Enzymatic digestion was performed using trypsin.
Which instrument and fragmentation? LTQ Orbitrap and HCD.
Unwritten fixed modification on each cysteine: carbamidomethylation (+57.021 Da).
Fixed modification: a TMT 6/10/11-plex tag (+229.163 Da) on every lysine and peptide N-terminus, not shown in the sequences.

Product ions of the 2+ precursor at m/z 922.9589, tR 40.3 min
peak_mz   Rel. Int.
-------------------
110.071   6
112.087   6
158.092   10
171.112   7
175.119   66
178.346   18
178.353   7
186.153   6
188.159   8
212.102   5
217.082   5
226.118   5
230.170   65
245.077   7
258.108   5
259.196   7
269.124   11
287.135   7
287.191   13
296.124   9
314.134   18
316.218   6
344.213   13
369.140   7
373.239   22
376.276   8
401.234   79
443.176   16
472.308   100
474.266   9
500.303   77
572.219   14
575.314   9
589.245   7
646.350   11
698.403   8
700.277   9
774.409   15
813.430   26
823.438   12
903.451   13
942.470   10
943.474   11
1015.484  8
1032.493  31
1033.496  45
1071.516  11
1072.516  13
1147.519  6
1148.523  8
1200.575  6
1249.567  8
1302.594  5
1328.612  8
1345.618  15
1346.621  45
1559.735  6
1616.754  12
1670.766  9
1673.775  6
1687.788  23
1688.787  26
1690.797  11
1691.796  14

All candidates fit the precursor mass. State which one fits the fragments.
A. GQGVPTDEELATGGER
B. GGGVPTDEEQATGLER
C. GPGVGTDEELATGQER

B: GGGVPTDEEQATGLER.

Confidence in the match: firm
Fragment assignments: 472.308 = a4+; 401.234 = b3+; 500.303 = b4+; 175.119 = y1+; 230.170 = tag ion; 1032.493 = y9+; 813.430 = b7+; 373.239 = a3+; 314.134 = internal PTD; 443.176 = internal PTDE; 1345.618 = y12+; 774.409 = y7+; 572.219 = internal PTDEE; 1072.516 = b9+ isotope; 287.191 = b1+; 344.213 = b2+; 903.451 = y8+; 943.474 = b8+ isotope; 1071.516 = b9+; 646.350 = y6+; 158.092 = y1-NH3+; 942.470 = b8+; 575.314 = y5+; 474.266 = y4+; 700.277 = internal PTDEEQ; 296.124 = internal PTD-H2O; 1148.523 = y10+ isotope; 698.403 = b6+; 287.135 = y2-NH3+; 259.196 = a1+; 171.112 = internal GL; 245.077 = internal DE; 112.087 = immonium R-NH3; 1147.519 = y10+; 316.218 = a2+; 258.108 = internal EQ; 217.082 = internal TD